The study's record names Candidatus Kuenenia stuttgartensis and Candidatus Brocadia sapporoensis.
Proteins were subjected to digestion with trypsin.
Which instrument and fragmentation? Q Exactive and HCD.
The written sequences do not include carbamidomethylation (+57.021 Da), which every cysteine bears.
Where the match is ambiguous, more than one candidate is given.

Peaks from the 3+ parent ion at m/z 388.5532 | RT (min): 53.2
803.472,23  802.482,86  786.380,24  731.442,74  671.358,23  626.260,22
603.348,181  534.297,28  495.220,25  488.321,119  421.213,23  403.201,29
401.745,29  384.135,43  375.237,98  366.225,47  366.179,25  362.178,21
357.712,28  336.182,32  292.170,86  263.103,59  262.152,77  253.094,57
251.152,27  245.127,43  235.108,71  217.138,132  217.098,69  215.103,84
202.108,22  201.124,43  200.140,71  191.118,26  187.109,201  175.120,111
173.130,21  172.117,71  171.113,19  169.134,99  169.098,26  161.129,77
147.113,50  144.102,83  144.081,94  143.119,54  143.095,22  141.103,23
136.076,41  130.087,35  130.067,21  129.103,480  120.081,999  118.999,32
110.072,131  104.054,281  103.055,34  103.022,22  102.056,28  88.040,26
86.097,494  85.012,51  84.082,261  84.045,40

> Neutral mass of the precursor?
Computed: 1162.638 Da. Method: (m/z − 1.00728) × 3.

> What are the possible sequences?
FDVAKDIISR - 99%

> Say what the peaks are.
immonium K-NH3	84.082
immonium L/I	86.097
immonium D	88.040
immonium F	120.081
VA-CO internal	143.119
VA internal	171.113
IS-CO internal	173.130
y1	175.120
DV-CO internal	187.109
AK internal	200.140
IS internal	201.124
DV internal	215.103
a2	235.108
y2-NH3	245.127
y2	262.152
b2	263.103
y6-NH3++	357.712
y6++	366.225
y3	375.237
y7++	401.745
y4	488.321
y5	603.348
y6	731.442
y7	802.482

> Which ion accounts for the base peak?
For m/z 120.081, the assignment is immonium F: the immonium ion of phenylalanine.

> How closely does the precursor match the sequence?
Error +2.7 ppm vs. calculated m/z 388.5522.

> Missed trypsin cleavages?
Total missed: 1 (after K5).